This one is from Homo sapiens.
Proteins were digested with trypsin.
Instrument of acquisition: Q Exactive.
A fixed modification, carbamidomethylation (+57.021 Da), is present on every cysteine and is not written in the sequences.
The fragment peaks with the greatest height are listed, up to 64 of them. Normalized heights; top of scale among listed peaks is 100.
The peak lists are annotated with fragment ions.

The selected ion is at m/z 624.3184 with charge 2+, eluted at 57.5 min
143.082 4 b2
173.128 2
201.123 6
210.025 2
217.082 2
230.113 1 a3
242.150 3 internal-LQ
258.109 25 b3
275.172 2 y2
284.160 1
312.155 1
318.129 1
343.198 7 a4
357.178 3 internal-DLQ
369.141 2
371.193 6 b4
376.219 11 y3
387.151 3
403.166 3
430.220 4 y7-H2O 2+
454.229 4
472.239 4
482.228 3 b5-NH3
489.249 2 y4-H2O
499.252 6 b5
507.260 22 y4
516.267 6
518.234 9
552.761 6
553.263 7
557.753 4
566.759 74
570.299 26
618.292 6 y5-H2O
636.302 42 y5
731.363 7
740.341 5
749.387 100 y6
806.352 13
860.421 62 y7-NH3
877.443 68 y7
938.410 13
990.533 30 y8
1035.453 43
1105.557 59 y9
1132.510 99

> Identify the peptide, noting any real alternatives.
AADLQLEMTQK [secure, 99%]

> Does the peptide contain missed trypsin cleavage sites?
Zero missed sites.

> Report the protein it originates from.
Branched-chain-amino-acid aminotransferase, mitochondrial (BCAT2, O15382), residues 34 to 44.

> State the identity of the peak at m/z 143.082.
At m/z 143.082: b2, corresponding to the first 2 residues (AA), charge 1+.

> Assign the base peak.
Ion y6 is the peak at m/z 749.387: the last 6 residues (LEMTQK), charge 1+.